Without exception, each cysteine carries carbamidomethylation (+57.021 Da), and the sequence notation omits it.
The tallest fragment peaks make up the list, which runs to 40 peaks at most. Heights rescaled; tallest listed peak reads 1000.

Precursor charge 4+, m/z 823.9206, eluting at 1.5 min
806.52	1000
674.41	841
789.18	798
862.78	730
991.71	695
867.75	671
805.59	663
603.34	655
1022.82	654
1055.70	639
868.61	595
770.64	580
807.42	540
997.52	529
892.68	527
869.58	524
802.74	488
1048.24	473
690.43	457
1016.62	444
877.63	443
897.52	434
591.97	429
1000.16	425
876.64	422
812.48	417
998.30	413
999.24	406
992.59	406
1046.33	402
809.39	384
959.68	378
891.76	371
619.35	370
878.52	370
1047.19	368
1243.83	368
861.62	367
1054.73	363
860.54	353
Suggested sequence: LLLEKPDM(ox)LLLDEPTNHLDAESVAW(ox)LER
Confidence: doubtful, 15%
Also possible: LLLEKPDM(ox)LLLDEPTNH(ox)LDAESVAWLER (doubtful, 10%)
The peaks do not settle the modification site.
Neutral mass: 3291.653 Da
Annotation for the leading candidate:
770.64: b13++
690.43: y5
877.63: y15++
591.97: b10++
876.64: y7
809.39: b7
619.35: y4

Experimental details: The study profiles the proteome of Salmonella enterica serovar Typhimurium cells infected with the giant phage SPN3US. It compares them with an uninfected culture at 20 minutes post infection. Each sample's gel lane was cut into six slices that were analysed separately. Protein digestion was performed with trypsin. MS used: LTQ Orbitrap Velos. The fragment scans are low resolution (about ±0.5 m/z).